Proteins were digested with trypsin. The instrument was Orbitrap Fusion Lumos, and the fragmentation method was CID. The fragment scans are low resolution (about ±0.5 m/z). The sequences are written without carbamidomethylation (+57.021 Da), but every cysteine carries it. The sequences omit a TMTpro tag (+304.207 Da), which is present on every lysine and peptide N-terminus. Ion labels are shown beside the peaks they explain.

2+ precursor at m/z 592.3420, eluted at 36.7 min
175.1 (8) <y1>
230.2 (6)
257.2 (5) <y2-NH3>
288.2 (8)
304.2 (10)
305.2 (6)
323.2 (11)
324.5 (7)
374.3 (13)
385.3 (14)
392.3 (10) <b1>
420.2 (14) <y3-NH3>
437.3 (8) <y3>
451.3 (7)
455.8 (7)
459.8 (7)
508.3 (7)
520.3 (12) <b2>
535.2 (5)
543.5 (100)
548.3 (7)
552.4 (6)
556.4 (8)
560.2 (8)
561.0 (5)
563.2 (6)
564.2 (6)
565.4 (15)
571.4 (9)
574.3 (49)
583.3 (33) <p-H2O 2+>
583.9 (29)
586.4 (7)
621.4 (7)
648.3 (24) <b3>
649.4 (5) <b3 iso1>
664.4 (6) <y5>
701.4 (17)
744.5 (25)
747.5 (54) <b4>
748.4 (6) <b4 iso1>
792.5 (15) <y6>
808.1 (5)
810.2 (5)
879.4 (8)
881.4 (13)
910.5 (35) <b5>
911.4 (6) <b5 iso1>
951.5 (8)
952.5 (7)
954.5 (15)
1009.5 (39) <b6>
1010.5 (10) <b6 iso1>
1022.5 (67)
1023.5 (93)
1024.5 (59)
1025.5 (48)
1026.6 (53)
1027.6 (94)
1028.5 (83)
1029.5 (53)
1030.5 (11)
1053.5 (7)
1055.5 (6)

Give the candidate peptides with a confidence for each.
  SQQVYVR	confident, 98%

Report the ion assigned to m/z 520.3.
The ion observed at m/z 520.3 is b2. It represents the first 2 residues (SQ), charge 1+.

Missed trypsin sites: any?
There are none.